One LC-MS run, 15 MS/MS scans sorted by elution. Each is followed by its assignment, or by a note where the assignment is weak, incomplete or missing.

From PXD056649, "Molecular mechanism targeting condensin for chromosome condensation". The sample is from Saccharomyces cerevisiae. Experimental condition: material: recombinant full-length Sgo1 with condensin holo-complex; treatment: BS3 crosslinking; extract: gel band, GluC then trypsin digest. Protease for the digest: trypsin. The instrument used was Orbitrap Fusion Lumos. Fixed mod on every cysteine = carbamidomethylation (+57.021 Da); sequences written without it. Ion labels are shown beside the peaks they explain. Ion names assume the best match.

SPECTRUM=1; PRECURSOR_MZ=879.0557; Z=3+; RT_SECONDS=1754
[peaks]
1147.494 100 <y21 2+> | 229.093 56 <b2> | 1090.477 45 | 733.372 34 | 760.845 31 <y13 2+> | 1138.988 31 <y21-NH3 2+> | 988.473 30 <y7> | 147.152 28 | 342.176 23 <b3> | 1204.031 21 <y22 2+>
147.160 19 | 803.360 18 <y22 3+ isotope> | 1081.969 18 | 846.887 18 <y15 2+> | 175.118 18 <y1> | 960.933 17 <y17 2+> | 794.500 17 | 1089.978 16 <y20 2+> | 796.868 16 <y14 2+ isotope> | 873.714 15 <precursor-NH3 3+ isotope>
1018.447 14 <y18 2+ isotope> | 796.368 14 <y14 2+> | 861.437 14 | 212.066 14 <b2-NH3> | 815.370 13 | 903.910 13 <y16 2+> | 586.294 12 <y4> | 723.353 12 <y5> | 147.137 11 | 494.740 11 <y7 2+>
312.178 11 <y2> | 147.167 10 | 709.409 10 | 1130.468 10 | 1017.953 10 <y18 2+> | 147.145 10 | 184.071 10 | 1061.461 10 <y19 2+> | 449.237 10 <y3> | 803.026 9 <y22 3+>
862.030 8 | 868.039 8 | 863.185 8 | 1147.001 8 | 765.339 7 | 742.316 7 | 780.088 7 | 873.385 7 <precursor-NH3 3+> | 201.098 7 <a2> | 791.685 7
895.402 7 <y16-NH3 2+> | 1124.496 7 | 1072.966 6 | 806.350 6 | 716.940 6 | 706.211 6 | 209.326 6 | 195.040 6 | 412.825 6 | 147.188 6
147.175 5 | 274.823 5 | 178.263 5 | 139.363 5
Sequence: NNLN[+0.9840]GSNNNTAGATSTDHQHHHHR
Confidence: probable, 85%
PTMs: deamidation on N4 | Matched intensity: 60% | Stretches of unproven order: G12-D17, H18-Q19

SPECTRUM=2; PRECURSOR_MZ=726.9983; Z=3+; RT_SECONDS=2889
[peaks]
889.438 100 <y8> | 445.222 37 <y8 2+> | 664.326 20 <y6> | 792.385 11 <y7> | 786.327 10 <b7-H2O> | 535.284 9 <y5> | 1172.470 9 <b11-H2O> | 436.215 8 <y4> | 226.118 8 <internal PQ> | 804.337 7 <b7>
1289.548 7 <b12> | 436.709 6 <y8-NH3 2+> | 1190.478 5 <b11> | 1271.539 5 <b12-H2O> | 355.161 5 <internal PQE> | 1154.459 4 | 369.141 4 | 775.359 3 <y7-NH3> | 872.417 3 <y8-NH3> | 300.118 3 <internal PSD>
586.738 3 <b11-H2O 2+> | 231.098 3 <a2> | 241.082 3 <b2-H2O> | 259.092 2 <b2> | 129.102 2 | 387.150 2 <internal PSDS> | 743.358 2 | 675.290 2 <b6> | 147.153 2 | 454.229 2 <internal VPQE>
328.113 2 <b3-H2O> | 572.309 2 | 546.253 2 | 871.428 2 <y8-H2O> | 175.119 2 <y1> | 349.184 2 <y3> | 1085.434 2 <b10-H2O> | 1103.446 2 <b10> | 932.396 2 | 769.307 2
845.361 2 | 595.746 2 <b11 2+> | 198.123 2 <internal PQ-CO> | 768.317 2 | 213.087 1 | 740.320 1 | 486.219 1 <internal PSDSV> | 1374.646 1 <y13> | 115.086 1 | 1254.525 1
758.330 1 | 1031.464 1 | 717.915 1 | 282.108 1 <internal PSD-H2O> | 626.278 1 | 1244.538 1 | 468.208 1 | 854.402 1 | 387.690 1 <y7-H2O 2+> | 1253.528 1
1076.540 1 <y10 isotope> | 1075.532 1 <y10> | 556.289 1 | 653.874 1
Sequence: EESSNKEPSDSVPQEVSSSR picked at isotope +1
Confidence: secure, 99%
PTMs: none | Matched intensity: 88% | Stretches of unproven order: S3-K6, P8-D10

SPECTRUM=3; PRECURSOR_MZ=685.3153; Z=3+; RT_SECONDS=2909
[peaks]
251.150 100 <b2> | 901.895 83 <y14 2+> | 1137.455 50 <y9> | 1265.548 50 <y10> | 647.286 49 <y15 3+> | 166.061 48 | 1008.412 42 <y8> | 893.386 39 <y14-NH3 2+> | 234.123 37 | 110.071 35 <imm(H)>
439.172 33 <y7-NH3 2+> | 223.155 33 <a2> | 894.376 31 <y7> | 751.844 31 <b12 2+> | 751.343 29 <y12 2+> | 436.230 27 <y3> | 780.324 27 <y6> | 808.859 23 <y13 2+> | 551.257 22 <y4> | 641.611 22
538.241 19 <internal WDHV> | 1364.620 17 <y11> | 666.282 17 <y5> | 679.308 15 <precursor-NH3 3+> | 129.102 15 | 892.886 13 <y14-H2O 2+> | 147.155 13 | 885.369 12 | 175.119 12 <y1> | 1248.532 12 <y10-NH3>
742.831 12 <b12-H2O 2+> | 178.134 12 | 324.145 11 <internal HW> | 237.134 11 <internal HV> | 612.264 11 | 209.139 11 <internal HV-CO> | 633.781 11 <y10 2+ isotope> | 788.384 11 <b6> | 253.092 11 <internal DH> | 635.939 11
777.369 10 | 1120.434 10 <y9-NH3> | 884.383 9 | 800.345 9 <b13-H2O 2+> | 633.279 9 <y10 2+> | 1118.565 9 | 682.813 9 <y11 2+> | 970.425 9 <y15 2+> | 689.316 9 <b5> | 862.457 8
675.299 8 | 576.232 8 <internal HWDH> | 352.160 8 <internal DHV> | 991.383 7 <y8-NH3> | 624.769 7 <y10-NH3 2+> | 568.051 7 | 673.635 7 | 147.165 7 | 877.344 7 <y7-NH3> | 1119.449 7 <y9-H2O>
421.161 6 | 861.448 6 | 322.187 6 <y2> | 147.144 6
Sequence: IHWDHVKENNNDDNFR picked at isotope +1
Confidence: secure, 99%
PTMs: none | Matched intensity: 79% | Stretches of unproven order: none

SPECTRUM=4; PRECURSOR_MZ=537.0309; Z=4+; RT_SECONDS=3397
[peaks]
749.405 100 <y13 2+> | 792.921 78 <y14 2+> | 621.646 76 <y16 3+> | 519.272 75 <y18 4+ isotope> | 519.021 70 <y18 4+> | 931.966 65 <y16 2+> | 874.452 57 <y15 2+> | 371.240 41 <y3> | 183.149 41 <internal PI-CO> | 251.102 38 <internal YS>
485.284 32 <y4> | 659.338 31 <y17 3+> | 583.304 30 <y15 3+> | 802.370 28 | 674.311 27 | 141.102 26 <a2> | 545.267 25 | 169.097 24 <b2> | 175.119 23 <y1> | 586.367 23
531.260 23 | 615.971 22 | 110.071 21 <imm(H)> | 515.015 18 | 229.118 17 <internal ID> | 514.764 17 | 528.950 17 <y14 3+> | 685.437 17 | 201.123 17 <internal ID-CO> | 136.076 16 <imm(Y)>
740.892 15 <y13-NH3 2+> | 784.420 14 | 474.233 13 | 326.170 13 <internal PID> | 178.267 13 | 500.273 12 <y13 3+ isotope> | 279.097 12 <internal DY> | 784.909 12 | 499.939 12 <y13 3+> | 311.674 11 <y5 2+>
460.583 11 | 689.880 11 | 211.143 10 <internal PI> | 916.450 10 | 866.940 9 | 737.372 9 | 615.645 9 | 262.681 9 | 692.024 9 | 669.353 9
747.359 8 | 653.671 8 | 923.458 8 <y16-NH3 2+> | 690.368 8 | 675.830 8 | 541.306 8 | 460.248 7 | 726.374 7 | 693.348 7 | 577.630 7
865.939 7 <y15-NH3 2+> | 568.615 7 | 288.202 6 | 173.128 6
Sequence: APIDYSPSRPLPNNHNPVR picked at isotope +1
Confidence: secure, 99%
PTMs: none | Matched intensity: 70% | Stretches of unproven order: P7-N14, P17-V18

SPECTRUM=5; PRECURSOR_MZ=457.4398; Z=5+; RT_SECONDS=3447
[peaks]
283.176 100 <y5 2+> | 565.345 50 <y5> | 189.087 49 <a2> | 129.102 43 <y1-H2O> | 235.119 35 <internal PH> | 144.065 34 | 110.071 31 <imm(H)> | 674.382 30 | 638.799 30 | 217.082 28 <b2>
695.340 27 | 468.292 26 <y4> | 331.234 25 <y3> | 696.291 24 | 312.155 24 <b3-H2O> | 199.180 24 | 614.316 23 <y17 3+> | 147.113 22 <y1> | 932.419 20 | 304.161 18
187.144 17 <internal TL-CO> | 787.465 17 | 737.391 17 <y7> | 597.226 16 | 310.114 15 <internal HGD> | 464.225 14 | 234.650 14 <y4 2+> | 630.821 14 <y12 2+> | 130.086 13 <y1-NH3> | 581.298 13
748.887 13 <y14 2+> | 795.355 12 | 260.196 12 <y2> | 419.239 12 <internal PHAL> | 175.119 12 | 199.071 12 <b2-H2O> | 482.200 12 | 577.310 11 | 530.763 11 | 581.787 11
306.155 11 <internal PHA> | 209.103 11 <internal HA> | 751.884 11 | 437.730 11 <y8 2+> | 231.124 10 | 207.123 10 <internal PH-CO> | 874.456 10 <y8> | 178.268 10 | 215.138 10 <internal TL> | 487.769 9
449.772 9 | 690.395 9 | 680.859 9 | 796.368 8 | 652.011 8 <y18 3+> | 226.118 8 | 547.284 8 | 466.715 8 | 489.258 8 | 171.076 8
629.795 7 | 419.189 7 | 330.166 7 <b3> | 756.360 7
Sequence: DTLLTN[+0.9840]KHVVDATHGDPHALK
Confidence: probable, 90%
PTMs: deamidation on N6 | Matched intensity: 59% | Stretches of unproven order: D1-T2, T5-K7, H8-V9, V10-T13, G15-D16

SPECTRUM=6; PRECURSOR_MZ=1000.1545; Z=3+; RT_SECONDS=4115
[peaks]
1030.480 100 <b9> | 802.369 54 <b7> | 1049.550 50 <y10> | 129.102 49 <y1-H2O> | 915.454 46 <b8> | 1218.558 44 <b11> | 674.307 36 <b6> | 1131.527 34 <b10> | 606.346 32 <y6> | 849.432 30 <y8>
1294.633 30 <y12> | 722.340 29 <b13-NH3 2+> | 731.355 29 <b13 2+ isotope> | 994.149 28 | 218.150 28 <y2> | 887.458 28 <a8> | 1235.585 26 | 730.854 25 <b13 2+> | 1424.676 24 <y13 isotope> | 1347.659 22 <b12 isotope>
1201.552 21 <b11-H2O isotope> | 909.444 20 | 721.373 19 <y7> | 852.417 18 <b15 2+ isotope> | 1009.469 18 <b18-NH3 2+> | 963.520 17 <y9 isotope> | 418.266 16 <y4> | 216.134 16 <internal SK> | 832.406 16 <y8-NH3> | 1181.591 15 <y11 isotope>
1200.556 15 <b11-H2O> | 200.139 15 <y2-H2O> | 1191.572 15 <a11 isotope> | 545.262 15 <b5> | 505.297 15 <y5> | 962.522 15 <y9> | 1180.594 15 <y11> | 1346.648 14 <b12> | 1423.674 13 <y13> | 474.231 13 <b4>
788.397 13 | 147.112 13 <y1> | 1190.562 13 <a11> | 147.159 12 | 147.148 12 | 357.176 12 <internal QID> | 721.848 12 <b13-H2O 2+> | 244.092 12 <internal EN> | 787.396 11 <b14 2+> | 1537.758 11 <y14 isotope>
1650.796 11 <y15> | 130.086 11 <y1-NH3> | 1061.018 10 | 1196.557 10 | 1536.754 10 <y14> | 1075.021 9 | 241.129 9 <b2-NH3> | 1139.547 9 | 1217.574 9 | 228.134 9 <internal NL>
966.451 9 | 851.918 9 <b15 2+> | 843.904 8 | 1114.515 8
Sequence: TRSEAEQIDTSKNLENMSIQDTSTVAK picked at isotope +2
Confidence: secure, 99%
PTMs: none | Matched intensity: 86% | Stretches of unproven order: T1-E4, T24-V25

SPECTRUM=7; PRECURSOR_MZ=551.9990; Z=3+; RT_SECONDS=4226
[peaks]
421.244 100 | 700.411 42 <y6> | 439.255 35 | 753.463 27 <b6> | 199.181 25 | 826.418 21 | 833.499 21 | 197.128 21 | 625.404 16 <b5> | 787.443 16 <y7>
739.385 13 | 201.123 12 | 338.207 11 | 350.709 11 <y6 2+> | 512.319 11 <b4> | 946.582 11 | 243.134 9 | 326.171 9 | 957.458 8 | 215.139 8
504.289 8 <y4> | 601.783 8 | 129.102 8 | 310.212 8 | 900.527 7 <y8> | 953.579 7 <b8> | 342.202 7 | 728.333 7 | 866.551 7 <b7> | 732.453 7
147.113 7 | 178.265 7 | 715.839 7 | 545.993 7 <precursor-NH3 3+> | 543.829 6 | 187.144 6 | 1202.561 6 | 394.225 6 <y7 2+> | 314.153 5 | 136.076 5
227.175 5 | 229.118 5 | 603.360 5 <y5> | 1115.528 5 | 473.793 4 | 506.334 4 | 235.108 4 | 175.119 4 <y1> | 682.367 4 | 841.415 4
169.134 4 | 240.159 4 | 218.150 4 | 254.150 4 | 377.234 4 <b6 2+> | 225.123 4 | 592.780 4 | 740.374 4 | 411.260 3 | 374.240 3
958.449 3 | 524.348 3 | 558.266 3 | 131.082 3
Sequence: RLELLQLSPVKNSR picked at isotope +1
Confidence: secure, 99%
PTMs: none | Matched intensity: 27% | Stretches of unproven order: R1-L4, K11-S13

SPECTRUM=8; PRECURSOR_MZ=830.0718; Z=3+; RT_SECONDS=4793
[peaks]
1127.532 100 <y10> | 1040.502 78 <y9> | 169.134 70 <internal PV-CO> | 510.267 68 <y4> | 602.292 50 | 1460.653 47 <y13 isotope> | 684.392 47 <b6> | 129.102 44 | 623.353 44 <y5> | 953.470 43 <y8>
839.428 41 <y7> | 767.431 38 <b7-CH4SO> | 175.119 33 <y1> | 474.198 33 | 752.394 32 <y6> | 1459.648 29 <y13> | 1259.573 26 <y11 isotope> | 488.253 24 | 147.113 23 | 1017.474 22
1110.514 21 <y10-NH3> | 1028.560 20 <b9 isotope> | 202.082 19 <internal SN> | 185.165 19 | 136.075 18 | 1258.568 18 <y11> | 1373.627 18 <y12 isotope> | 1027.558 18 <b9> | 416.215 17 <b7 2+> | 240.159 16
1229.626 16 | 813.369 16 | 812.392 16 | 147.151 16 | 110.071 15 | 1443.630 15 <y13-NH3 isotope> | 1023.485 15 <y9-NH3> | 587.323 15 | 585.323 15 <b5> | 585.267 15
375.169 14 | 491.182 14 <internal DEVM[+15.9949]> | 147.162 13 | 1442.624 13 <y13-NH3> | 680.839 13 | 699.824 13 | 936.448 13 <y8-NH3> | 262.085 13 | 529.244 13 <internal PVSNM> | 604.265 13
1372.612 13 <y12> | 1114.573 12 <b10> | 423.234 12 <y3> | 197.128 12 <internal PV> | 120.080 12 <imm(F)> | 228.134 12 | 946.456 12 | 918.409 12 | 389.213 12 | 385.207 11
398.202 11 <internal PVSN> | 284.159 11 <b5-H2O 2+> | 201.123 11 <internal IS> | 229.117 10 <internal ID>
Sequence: KVIDEVM[+15.9949]PVSNMSSNSEISFTR picked at isotope +2
Confidence: secure, 99%
PTMs: oxidation on M7 | Matched intensity: 68% | Stretches of unproven order: K1-E5, P8-V9, F20-T21

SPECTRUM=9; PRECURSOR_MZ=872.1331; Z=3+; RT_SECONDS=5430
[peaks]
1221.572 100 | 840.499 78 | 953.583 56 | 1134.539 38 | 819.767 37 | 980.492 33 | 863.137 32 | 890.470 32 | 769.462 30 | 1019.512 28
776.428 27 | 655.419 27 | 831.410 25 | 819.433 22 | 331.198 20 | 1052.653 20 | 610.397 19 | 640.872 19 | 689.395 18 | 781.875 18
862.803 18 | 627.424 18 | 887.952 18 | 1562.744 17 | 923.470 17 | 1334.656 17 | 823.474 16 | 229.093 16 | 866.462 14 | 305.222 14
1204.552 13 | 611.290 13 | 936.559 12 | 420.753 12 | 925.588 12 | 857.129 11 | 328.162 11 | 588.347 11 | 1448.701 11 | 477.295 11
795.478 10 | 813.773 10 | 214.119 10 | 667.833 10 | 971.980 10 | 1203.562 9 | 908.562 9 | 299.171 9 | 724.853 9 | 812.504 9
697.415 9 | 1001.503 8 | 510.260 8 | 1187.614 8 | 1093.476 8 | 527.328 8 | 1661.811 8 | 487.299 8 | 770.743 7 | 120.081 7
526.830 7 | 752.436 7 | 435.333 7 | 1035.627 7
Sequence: not identified

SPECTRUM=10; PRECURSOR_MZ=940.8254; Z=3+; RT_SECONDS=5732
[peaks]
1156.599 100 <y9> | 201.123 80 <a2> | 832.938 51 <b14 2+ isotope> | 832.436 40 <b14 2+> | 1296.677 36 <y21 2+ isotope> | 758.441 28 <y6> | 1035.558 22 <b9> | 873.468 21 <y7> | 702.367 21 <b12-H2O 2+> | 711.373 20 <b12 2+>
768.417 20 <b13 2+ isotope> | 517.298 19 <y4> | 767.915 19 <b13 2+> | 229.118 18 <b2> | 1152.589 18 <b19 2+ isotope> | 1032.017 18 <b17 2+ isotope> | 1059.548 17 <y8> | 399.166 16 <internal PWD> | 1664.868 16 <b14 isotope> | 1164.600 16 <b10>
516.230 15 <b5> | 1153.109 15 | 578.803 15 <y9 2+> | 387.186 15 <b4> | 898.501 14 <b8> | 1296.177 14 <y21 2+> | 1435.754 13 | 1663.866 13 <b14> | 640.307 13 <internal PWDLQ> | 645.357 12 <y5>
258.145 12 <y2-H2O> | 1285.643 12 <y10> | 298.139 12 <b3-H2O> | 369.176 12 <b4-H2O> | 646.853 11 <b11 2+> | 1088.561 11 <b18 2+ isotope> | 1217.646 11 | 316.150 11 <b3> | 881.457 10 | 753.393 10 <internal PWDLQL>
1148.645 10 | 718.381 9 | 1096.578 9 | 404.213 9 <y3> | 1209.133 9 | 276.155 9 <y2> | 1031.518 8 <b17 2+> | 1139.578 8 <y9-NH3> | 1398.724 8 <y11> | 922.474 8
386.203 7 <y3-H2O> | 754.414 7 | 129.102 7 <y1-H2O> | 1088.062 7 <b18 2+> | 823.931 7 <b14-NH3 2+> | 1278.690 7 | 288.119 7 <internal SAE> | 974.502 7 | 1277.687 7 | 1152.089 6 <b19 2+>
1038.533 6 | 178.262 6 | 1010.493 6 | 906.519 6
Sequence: DISAEIIRHEKELEPWDLQLQEK picked at isotope +1
Confidence: secure, 99%
PTMs: none | Matched intensity: 86% | Stretches of unproven order: D1-I2, I6-R8, E22-K23

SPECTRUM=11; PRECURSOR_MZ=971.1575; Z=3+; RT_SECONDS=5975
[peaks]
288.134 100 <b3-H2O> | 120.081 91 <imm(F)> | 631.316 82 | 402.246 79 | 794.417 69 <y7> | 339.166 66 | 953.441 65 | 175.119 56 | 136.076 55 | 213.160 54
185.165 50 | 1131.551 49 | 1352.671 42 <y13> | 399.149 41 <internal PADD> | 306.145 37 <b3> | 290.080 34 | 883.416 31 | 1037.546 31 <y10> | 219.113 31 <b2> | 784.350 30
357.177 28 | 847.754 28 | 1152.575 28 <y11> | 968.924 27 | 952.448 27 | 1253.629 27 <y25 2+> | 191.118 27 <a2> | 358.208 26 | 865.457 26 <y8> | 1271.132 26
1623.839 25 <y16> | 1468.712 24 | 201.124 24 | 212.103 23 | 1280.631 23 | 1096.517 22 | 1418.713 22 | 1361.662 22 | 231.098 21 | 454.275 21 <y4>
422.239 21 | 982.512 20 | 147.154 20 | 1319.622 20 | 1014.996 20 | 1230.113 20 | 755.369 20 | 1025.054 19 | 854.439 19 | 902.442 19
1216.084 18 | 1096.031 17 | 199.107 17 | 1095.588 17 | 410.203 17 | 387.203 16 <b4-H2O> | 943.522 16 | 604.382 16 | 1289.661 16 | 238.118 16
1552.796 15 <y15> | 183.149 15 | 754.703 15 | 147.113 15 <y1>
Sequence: AFSVPADDLSGQVASLSLDTAAPQDHGLK picked at isotope +1
Confidence: probable, 90%
PTMs: none | Matched intensity: 32% | Stretches of unproven order: A1-F2, P5-V13, S15-L16, S17-L18, T20-A21, P23-D25, H26-L28

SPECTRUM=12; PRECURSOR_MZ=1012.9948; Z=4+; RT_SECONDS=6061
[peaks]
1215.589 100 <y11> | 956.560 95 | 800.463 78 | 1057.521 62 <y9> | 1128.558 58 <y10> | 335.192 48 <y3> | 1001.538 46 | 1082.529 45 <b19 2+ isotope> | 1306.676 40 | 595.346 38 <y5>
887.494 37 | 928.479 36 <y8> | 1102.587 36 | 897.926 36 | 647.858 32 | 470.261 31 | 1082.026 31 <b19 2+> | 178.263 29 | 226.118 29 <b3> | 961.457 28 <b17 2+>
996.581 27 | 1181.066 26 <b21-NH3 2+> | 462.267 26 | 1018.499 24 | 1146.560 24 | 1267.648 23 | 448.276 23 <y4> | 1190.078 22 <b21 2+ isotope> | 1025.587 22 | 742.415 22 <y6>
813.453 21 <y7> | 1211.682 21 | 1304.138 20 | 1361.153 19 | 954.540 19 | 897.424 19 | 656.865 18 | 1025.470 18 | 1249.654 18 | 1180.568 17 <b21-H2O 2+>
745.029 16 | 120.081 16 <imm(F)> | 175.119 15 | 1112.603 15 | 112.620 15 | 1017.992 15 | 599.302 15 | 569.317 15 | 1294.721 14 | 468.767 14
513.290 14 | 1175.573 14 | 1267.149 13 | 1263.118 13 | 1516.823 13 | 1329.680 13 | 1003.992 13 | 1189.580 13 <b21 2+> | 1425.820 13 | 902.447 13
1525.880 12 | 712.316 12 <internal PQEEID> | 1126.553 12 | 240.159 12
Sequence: GAPQEEIDFHKENVQQAQLQSVENLSAEDAFFISTK picked at isotope +1
Confidence: favoured, 80%

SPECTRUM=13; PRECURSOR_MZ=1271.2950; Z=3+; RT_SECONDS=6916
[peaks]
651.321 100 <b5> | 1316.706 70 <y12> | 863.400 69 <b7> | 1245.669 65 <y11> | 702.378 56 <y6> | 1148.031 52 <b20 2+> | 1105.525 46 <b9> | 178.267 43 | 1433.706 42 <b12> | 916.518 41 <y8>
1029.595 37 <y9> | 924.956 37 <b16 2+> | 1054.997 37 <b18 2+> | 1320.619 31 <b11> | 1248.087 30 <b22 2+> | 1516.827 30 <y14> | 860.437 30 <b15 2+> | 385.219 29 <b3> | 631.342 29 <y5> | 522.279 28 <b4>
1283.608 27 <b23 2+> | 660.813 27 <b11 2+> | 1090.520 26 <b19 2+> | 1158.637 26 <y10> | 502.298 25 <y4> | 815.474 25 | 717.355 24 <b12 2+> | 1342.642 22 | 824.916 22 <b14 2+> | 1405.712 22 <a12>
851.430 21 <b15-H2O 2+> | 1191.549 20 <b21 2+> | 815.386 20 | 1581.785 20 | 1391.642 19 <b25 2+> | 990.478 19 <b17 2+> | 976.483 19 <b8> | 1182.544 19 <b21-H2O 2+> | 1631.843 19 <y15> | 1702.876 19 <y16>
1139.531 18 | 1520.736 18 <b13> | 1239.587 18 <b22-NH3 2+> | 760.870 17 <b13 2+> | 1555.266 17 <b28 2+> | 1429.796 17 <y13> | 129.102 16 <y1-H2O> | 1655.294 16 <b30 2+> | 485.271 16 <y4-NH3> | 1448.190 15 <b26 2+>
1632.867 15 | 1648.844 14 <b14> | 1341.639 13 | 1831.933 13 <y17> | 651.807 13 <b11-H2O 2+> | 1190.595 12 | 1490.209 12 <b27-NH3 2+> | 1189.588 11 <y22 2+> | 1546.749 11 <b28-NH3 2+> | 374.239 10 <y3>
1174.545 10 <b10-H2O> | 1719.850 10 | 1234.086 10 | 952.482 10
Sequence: LRDHEPDLESQISKAEMEADSLASELTLAEQQVK picked at isotope +1
Confidence: secure, 99%
PTMs: none | Matched intensity: 87% | Stretches of unproven order: L1-D3, P6-D7, S10-Q11, T27-L28, Q32-K34

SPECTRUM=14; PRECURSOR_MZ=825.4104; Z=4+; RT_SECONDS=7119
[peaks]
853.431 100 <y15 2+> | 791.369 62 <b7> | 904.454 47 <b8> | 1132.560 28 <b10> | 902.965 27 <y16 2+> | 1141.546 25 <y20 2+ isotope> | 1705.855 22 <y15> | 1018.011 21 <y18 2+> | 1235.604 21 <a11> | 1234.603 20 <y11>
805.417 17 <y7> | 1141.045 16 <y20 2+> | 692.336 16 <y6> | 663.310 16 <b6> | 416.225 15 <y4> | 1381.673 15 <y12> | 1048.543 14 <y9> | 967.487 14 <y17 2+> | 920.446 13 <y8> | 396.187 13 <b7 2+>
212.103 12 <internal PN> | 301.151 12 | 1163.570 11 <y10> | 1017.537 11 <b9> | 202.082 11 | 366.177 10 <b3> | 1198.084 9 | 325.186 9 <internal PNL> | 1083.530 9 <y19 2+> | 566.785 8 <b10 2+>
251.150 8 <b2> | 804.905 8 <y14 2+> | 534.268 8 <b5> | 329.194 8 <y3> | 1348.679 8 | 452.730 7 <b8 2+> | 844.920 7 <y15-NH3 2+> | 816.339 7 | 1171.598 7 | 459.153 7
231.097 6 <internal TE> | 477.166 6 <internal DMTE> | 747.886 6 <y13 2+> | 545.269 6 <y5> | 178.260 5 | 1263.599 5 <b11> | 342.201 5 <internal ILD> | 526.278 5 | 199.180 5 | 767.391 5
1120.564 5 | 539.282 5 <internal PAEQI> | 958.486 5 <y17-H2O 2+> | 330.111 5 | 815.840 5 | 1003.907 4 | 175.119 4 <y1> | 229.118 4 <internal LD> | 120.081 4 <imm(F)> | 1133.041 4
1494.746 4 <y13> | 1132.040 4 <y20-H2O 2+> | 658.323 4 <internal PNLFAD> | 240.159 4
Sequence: LHDPAEQILDMTEVPNLFADKDIFESPGR picked at isotope +1
Confidence: secure, 99%
PTMs: none | Matched intensity: 87% | Stretches of unproven order: L1-H2, P4-A5, P27-G28

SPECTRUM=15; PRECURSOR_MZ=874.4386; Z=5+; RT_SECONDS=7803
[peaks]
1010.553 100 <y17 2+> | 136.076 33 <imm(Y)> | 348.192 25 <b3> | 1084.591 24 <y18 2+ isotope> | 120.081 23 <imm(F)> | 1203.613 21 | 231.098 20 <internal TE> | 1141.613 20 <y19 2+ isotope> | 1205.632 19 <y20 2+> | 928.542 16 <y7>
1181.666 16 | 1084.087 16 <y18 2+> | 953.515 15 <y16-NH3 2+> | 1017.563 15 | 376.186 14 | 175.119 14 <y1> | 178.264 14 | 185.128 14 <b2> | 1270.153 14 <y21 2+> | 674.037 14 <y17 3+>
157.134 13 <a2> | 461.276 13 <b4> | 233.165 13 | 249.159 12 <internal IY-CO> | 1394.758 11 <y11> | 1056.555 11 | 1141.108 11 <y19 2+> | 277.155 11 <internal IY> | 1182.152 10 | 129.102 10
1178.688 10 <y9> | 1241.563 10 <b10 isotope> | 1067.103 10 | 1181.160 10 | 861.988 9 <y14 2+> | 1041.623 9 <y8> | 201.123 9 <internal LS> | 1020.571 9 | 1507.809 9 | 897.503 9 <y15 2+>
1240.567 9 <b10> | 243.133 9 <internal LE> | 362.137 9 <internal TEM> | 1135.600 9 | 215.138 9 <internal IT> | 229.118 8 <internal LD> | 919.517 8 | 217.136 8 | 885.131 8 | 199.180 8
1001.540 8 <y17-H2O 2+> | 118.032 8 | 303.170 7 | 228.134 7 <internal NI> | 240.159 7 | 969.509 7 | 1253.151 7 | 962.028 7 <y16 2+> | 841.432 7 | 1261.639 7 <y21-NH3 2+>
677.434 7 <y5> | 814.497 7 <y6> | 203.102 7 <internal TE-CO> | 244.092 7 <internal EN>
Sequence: AIYLYCLDNNITEMLEENFPEASKLSEHLNHYILLR picked at isotope +2
Confidence: secure, 98%
PTMs: only the fixed ones | Matched intensity: 71% | Stretches of unproven order: A1-I2, Y5-N10, I11-L15, S23-L25, S26-E27, Y32-L35